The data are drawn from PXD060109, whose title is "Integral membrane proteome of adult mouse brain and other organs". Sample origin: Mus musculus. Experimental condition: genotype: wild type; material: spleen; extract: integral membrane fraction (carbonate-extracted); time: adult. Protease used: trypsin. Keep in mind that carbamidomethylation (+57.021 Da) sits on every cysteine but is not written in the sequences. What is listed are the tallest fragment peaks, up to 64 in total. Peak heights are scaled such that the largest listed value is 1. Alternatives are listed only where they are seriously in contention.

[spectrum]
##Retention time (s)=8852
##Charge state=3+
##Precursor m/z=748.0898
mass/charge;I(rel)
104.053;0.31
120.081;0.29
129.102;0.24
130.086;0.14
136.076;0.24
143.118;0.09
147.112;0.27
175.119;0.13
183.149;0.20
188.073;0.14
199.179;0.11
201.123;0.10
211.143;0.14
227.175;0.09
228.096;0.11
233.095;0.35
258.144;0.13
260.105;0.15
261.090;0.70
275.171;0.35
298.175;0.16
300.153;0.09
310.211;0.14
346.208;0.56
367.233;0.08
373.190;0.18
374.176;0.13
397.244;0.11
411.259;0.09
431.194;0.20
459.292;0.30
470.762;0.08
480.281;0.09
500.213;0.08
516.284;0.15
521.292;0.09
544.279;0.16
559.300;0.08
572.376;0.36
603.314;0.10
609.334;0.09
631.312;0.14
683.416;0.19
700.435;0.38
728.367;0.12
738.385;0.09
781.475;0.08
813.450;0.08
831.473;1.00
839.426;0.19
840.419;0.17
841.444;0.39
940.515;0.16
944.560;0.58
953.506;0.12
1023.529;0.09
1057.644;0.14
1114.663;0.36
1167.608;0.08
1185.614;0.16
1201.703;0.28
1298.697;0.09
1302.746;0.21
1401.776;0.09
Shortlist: {"MELGISPIVTSGLIMQLLAGAK": "99%"}
Modified residues: none; Elemental formula: C100H176N24O29S2; Precursor mass error: -0.0 ppm; Matched intensity: 80%; Bond coverage: 19 of 21; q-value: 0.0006; Observed mass: 2241.248 Da; Order not shown by the fragments: M1-E2, G20-A21
Peak assignments: y1 (147.112) | y3 (275.171) | y4 (346.208) | y5 (459.292) | y6 (572.376) | y7 (700.435) | y8 (831.473) | y9 (944.560) | y10 (1057.644) | y11 (1114.663) | y12 (1201.703) | y13 (1302.746) | b2 (261.090) | b3 (374.176) | b4 (431.194) | b5 (544.279) | b6 (631.312) | b7 (728.367) | b8 (841.444) | b9 (940.515) | b12 (1185.614) | b13 (1298.697) | y1-H2O (129.102) | y1-NH3 (130.086) | y2-NH3 (201.123) | y3-NH3 (258.144) | b12-H2O (1167.608) | a2 (233.095) | a5 (516.284) | a6 (603.314) | a8 (813.450) | int(PI-CO) (183.149) | int(LI-CO) (199.179) | int(PI) (211.143) | int(LI) (227.175) | int(MQ) (260.105) | int(ISP) (298.175) | int(ELG) (300.153) | int(PIV) (310.211) | int(IMQ) (373.190) | int(SPIV) (397.244) | int(ISPI) (411.259) | imm(M) (104.053)